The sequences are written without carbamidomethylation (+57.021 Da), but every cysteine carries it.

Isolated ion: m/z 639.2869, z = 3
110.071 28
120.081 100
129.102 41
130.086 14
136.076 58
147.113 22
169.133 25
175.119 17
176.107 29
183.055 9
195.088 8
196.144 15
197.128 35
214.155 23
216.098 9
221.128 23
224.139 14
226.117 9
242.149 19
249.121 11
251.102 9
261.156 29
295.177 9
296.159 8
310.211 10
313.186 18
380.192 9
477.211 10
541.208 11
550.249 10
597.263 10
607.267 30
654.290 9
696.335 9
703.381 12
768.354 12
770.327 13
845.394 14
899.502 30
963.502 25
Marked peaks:
110.071	immonium H
120.081	immonium F
129.102	y1-H2O
130.086	y1-NH3
136.076	immonium Y
147.113	y1
195.088	int. GH
221.128	a2
249.121	b2
261.156	y2
550.249	y5
607.267	y6
770.327	y7
845.394	b7
Candidate: FTIGHAW(+31.99)VSDYGSSDNK [35%]; else other [65%]
Observed mass: 1914.839 Da

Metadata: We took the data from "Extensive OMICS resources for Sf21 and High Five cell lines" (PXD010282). The study's record names Spodoptera frugiperda and Trichoplusia ni. The sample: strain: Sf21; material: cells; extract: tryptic peptides, high pH reversed-phase prefractionated; method: MaxQuant Andromeda peak list, HCD FTMS. Peptides were produced with trypsin as the protease. These are deconvoluted peaks, so an ion of higher charge, the precursor included, can appear at its 1+ m/z.